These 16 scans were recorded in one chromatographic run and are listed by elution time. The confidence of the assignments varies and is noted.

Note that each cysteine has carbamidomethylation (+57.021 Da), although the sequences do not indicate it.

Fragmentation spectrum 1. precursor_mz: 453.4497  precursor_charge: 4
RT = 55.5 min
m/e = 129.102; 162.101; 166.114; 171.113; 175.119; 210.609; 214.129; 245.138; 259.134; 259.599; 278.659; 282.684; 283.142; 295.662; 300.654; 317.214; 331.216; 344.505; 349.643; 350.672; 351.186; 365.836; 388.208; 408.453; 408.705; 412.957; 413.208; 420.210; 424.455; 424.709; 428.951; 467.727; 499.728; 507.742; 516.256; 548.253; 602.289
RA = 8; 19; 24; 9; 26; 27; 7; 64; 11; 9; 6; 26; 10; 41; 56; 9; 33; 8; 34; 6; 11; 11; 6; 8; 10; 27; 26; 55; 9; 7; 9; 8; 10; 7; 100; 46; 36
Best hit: RGHS(+79.97)PTPGQYM(+15.99)GDRR, probability 95%
Backbone bonds with an ion: 7 of 14 | Source protein: RRM domain-containing protein (rsp-8, Q9XTZ2) | Organism: Caenorhabditis elegans
Fragment annotation:
m/z 166.114: y2++
m/z 175.119: y1
m/z 210.609: b4-H3PO4++
m/z 214.129: b2
m/z 259.134: b5-H3PO4++
m/z 259.599: b4++
m/z 283.142: PGQ internal
m/z 331.216: y2
m/z 349.643: b6-H2O++
m/z 351.186: b3
m/z 365.836: y9+++
m/z 420.210: b4-H3PO4
m/z 428.951: precursor-H3PO4++++
m/z 467.727: y8-CH4SO++
m/z 499.728: y8++
m/z 516.256: y9-CH4SO++
m/z 548.253: y9++

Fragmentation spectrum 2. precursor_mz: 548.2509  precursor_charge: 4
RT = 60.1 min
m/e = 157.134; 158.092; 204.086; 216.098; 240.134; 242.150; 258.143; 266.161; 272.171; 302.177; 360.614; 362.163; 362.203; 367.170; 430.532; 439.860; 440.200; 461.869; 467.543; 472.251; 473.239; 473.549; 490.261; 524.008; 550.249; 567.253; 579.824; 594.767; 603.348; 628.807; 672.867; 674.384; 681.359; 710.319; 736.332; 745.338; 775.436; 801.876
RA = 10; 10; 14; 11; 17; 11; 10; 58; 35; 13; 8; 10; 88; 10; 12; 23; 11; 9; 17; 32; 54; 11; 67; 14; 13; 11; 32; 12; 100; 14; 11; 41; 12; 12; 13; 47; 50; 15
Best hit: HKGEDS(+79.97)SEKHAETALQSQK, probability 50% or HKGEDSS(+79.97)EKHAETALQSQK, probability 45%
Same sequence; the site is what is uncertain.
Source protein: Sulfatase domain-containing protein (CELE_Y41E3.1, O62436) | Organism: Caenorhabditis elegans
Fragment annotation, taking the likeliest candidate:
m/z 216.098: QS internal
m/z 242.150: LQ internal
m/z 258.143: y2-NH3
m/z 266.161: b2
m/z 302.177: y5++
m/z 362.203: y3
m/z 472.251: y4-H2O
m/z 473.239: y4-NH3
m/z 490.261: y4
m/z 567.253: b5
m/z 603.348: y5
m/z 674.384: y6
m/z 745.338: b14-H3PO4++
m/z 775.436: y7
m/z 801.876: b15-H3PO4++

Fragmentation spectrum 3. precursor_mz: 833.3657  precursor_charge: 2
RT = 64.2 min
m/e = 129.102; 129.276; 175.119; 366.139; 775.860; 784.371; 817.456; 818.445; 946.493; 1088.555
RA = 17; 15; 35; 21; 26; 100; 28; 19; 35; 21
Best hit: (-17.03)-QNS(+79.97)ANAAESGQKLER, probability 90%
Backbone bonds with an ion: 4 of 14 | Source protein: Tyrosine decarboxylase (tdc-1, Q95ZS2) | Organism: Caenorhabditis elegans
Fragment annotation:
m/z 175.119: y1
m/z 366.139: b4-H3PO4
m/z 784.371: precursor-H3PO4++
m/z 817.456: y7
m/z 946.493: y8
m/z 1088.555: y10

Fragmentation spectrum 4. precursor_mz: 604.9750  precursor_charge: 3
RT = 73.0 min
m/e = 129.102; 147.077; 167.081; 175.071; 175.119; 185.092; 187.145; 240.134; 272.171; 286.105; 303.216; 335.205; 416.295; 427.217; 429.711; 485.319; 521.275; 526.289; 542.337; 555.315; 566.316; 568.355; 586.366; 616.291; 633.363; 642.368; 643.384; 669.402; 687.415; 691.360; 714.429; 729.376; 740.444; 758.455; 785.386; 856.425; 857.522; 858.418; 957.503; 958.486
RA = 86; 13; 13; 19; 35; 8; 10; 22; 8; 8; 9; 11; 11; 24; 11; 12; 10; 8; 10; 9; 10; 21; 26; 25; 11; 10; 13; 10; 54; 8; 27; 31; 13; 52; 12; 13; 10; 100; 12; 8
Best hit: SSEKPSIEVATTS(+79.97)LKR, probability 95%
Backbone bonds with an ion: 10 of 15 | Source protein: SAX-2 (sax-2, Q5UBX5) | Organism: Caenorhabditis elegans
Fragment annotation:
m/z 147.077: a2
m/z 167.081: PS-H2O internal
m/z 175.071: b2
m/z 175.119: y1
m/z 185.092: PS internal
m/z 286.105: b3-H2O
m/z 303.216: y2
m/z 416.295: y3
m/z 427.217: PSIE internal
m/z 429.711: b8++
m/z 485.319: y4-H3PO4
m/z 526.289: PSIEV internal
m/z 586.366: y5-H3PO4
m/z 616.291: b6
m/z 642.368: y12-H3PO4++
m/z 687.415: y6-H3PO4
m/z 691.360: y12++
m/z 729.376: b7
m/z 758.455: y7-H3PO4
m/z 785.386: y6
m/z 856.425: y7
m/z 857.522: y8-H3PO4
m/z 858.418: b8
m/z 957.503: b9

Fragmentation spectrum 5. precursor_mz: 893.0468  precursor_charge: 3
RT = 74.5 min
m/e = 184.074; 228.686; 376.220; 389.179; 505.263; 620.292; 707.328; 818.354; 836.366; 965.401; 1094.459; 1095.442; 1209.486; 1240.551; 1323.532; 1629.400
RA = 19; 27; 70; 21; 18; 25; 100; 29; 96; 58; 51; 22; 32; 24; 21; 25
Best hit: SLKPQYS(+79.97)LENNNDEEESDETQK, probability 55% or S(+79.97)LKPQYSLENNNDEEESDETQK, probability 25% or SLKPQY(+79.97)SLENNNDEEESDETQK, probability 5%
Same sequence; the site is what is uncertain.
Source protein: C2 domain-containing protein (mctp-1, E9P851) | Organism: Caenorhabditis elegans
Fragment annotation, taking the likeliest candidate:
m/z 376.220: y3
m/z 505.263: y4
m/z 620.292: y5
m/z 707.328: y6
m/z 818.354: y7-H2O
m/z 836.366: y7
m/z 965.401: y8
m/z 1094.459: y9
m/z 1209.486: y10
m/z 1240.551: b10
m/z 1323.532: y11

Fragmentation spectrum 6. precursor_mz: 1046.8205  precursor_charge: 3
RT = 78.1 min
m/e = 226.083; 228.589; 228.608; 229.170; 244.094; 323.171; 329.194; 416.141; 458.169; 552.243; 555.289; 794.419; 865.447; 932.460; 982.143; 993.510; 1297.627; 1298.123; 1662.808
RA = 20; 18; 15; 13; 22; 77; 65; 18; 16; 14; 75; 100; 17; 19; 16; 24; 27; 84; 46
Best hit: (+42.01)-SNEGDPPQPQQQQPESQEVQAPAAPEPGR, probability 90%
Backbone bonds with an ion: 8 of 28 | Source protein: AO13 ankyrin (unc-44, Q17343) | Organism: Caenorhabditis elegans
Fragment annotation:
m/z 226.083: b2-H2O
m/z 244.094: b2
m/z 323.171: PPQ internal
m/z 329.194: y3
m/z 416.141: NEGD internal
m/z 555.289: y5
m/z 794.419: y8
m/z 865.447: y9
m/z 993.510: y10
m/z 1297.627: y24++
m/z 1662.808: y16

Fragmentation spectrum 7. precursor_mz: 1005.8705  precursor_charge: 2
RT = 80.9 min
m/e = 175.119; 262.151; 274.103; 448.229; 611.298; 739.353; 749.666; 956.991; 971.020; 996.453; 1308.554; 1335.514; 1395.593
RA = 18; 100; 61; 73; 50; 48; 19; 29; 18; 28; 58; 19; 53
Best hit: SGEEDSAS(+79.97)GDEQQYWSR, probability 98%
Backbone bonds with an ion: 7 of 16 | Source protein: La-related protein 1 (larp-1, D5MCN2) | Organism: Caenorhabditis elegans
Fragment annotation:
m/z 175.119: y1
m/z 262.151: y2
m/z 274.103: b3
m/z 448.229: y3
m/z 611.298: y4
m/z 739.353: y5
m/z 996.453: y7
m/z 1308.554: y11-H3PO4
m/z 1395.593: y12-H3PO4

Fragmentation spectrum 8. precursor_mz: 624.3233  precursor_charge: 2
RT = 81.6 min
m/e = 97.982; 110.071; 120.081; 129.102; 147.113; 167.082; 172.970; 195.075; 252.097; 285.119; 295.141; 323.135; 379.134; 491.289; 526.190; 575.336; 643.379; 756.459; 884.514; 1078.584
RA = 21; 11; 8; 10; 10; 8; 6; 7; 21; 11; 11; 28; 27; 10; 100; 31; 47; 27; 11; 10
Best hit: VS(+79.97)PGAIGPSGVVK, probability 90%
Backbone bonds with an ion: 5 of 12 | Source protein: CBS domain-containing protein (aakg-1, Q9BHL6) | Organism: Caenorhabditis elegans
Fragment annotation:
m/z 129.102: y1-H2O
m/z 147.113: y1
m/z 491.289: y11++
m/z 575.336: precursor-H3PO4++
m/z 643.379: y7
m/z 756.459: y8
m/z 884.514: y10

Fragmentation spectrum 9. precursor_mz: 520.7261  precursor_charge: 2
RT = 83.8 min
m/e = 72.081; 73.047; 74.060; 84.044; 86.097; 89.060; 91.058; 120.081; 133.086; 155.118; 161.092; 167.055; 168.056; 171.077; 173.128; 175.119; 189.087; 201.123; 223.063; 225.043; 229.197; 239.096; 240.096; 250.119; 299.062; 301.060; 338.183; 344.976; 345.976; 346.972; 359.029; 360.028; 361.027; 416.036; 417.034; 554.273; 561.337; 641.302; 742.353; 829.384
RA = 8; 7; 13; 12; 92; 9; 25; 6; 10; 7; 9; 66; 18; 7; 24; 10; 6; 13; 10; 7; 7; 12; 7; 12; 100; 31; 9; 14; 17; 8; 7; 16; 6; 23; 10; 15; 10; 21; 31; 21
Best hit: LSTSFS(+79.97)YR, probability 90% or LSTS(+79.97)FSYR, probability 10%
Same sequence; the site is what is uncertain.
Backbone bonds with an ion: 3 of 7 | Source protein: Probable glycerol-3-phosphate acyltransferase, mitochondrial (acl-6, Q22949) | Organism: Caenorhabditis elegans
Fragment annotation, taking the likeliest candidate:
m/z 74.060: immonium T
m/z 86.097: immonium L/I
m/z 120.081: immonium F
m/z 173.128: a2
m/z 175.119: y1
m/z 201.123: b2
m/z 338.183: y2
m/z 554.273: y4-H3PO4
m/z 641.302: y5-H3PO4
m/z 742.353: y6-H3PO4
m/z 829.384: y7-H3PO4

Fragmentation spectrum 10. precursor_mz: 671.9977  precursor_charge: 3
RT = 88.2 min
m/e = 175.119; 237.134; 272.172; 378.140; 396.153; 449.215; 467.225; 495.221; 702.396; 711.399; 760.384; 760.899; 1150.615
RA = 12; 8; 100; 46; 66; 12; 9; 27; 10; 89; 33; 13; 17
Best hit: EEHVPLSVLANESRT(+79.97)PR, probability 65% or EEHVPLSVLANES(+79.97)RTPR, probability 15% or EEHVPLS(+79.97)VLANESRTPR, probability 10%
Same sequence; the site is what is uncertain.
Source protein: Endophilin-A homolog (unc-57, B1V8A0) | Organism: Caenorhabditis elegans
Fragment annotation, taking the likeliest candidate:
m/z 175.119: y1
m/z 237.134: HV internal
m/z 272.172: y2
m/z 378.140: b3-H2O
m/z 396.153: b3
m/z 467.225: a4
m/z 495.221: b4
m/z 711.399: y13-H3PO4++
m/z 760.384: y13++

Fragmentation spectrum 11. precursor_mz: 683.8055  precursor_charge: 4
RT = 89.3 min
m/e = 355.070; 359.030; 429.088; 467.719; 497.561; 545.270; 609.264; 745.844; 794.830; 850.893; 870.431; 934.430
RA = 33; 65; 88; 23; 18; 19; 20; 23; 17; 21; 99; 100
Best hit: HKQQES(+79.97)FDLEEHPIPVESEAM(+15.99)R, probability 60%
Fragment annotation:
m/z 467.719: y8++
m/z 545.270: y5-CH4SO
m/z 609.264: y5
m/z 745.844: b12-H3PO4++
m/z 794.830: b12++
m/z 850.893: b14-H3PO4++
m/z 870.431: y8-CH4SO
m/z 934.430: y8

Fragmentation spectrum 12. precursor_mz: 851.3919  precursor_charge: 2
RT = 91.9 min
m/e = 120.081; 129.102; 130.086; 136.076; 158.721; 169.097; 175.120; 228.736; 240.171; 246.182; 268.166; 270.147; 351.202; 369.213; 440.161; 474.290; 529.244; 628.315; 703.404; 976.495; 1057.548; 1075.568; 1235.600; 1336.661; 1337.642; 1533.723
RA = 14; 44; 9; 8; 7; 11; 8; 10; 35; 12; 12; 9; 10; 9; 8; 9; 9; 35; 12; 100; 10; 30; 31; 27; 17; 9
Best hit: VS(+79.97)VTCVGTDTQDIVK, probability 98%
Backbone bonds with an ion: 7 of 14 | Source protein: Patterned Expression Site (pes-8, A0A4V0INE6) | Organism: Caenorhabditis elegans
Fragment annotation:
m/z 129.102: y1-H2O
m/z 130.086: y1-NH3
m/z 169.097: b2-H3PO4
m/z 246.182: y2
m/z 268.166: b3-H3PO4
m/z 369.213: b4-H3PO4
m/z 474.290: y4
m/z 529.244: b5-H3PO4
m/z 628.315: b6-H3PO4
m/z 703.404: y6
m/z 976.495: y9
m/z 1057.548: y10-H2O
m/z 1075.568: y10
m/z 1235.600: y11
m/z 1336.661: y12

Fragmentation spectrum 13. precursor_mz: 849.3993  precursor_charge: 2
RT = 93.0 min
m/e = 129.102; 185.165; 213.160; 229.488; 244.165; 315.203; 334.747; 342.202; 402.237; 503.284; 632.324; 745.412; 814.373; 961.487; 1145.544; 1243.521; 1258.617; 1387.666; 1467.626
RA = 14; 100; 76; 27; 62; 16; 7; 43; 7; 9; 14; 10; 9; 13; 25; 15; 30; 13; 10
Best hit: IVEIS(+79.97)DSEIETSAPK, probability 95% or IVEISDS(+79.97)EIETSAPK, probability 5%
Same sequence; the site is what is uncertain.
Backbone bonds with an ion: 10 of 14 | Source protein: MI domain-containing protein (CELE_Y52B11A.10, Q9U255) | Organism: Caenorhabditis elegans
Fragment annotation, taking the likeliest candidate:
m/z 129.102: y1-H2O
m/z 185.165: a2
m/z 213.160: b2
m/z 244.165: y2
m/z 315.203: y3
m/z 342.202: b3
m/z 402.237: y4
m/z 503.284: y5
m/z 632.324: y6
m/z 745.412: y7
m/z 961.487: y9
m/z 1145.544: y11-H3PO4
m/z 1243.521: y11
m/z 1258.617: y12-H3PO4
m/z 1387.666: y13-H3PO4
m/z 1467.626: y13-H2O

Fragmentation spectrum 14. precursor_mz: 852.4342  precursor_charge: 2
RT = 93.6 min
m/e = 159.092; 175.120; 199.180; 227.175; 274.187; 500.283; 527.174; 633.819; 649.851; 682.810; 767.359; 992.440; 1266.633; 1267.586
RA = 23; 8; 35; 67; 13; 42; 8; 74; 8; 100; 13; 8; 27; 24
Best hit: IIIPPESSSVT(+79.97)PEVR, probability 30% or IIIPPES(+79.97)SSVTPEVR, probability 20% or IIIPPESS(+79.97)SVTPEVR, probability 20% or IIIPPESSS(+79.97)VTPEVR, probability 15%
Same sequence; the site is what is uncertain.
Source protein: IntraMembrane Protease (IMPAS) family (imp-3, A0A0K3AUD2) | Organism: Caenorhabditis elegans
Fragment annotation, taking the likeliest candidate:
m/z 175.120: y1
m/z 199.180: a2
m/z 227.175: b2
m/z 274.187: y2
m/z 500.283: y4
m/z 633.819: y12-H3PO4++
m/z 682.810: y12++
m/z 1266.633: y12-H3PO4

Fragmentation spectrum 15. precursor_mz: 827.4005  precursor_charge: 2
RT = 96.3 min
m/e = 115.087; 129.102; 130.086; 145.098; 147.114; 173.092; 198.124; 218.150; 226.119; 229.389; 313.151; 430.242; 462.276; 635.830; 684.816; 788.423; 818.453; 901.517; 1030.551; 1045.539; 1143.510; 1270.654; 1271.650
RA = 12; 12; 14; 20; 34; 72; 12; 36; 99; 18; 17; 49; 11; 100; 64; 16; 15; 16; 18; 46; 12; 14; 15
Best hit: TALPQS(+79.97)ASADAVMLAK, probability 50% or TALPQSAS(+79.97)ADAVMLAK, probability 40%
Same sequence; the site is what is uncertain.
Source protein: Flocculation protein FLO11-like (CELE_F28E10.1, U4PAK4) | Organism: Caenorhabditis elegans
Fragment annotation, taking the likeliest candidate:
m/z 129.102: y1-H2O
m/z 130.086: y1-NH3
m/z 145.098: a2
m/z 147.114: y1
m/z 173.092: b2
m/z 198.124: PQ-CO internal
m/z 218.150: y2
m/z 226.119: PQ internal
m/z 462.276: y4
m/z 635.830: y13-H3PO4++
m/z 684.816: y13++
m/z 818.453: y8
m/z 1045.539: y11-H3PO4
m/z 1143.510: y11
m/z 1270.654: y13-H3PO4
m/z 1271.650: y13-H3PO4 isotope

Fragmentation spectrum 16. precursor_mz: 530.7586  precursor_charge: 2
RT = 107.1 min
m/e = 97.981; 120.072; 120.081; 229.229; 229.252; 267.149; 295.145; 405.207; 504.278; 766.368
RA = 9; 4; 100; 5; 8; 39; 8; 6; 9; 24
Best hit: FFTFENQK, probability 60%
Fragment annotation:
m/z 120.081: immonium F
m/z 267.149: a2
m/z 295.145: b2
m/z 766.368: y6

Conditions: Sample from Caenorhabditis elegans. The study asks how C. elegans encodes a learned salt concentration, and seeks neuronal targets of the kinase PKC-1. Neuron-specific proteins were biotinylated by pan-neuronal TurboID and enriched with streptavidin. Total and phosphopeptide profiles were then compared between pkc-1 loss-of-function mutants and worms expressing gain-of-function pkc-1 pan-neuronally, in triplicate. Experimental condition: material: whole animals, neuronal proteins labelled by TurboID; genotype: pan-neuronal pkc-1(A160E) gain of function; pan-neuronal TurboID; time: young adult; extract: streptavidin-enriched proteins, phosphopeptides. Protease used: trypsin. The peptide ions were fragmented by HCD; the mass spectrometer was Q Exactive HF.